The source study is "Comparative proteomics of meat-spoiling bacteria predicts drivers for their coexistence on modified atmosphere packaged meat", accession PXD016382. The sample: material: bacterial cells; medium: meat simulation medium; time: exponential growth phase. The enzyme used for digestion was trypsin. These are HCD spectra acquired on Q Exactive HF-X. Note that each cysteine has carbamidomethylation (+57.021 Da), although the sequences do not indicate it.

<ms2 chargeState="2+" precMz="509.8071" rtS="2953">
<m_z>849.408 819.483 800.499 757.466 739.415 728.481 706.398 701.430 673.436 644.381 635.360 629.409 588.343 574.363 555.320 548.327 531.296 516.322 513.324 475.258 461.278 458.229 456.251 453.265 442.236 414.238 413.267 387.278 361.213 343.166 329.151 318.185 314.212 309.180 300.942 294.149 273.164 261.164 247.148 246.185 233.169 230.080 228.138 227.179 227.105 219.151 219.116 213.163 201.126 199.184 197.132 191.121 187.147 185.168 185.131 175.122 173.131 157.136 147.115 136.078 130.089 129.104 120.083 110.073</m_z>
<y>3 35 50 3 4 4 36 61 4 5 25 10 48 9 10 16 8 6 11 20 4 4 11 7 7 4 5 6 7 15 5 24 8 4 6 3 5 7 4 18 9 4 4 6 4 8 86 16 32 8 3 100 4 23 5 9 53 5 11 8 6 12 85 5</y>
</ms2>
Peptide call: AFVIINDVK 0.99
Mods: none | Formula: C48H79N11O13 | Calculated mass: 1017.5859 Da | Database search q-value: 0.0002 | Source protein: Efflux transporter (yxkD, A0A1D2KND6) | Species: Brochothrix thermosphacta
Assigned peaks: immonium F = 120.083, y1-H2O = 129.104, y1-NH3 = 130.089, y1 = 147.115, int(VI-CO) = 185.168, a2 = 191.121, int(II-CO) = 199.184, int(VI) = 213.163, b2 = 219.116, int(FV-CO) = 219.151, int(II) = 227.179, int(IN) = 228.138, int(ND) = 230.080, y2 = 246.185, int(FV) = 247.148, b3 = 318.185, int(NDV) = 329.151, int(IND) = 343.166, y3 = 361.213, int(INDV) = 442.236, int(IIND) = 456.251, y4-NH3 = 458.229, y4 = 475.258, y5 = 588.343, y6 = 701.430, y7 = 800.499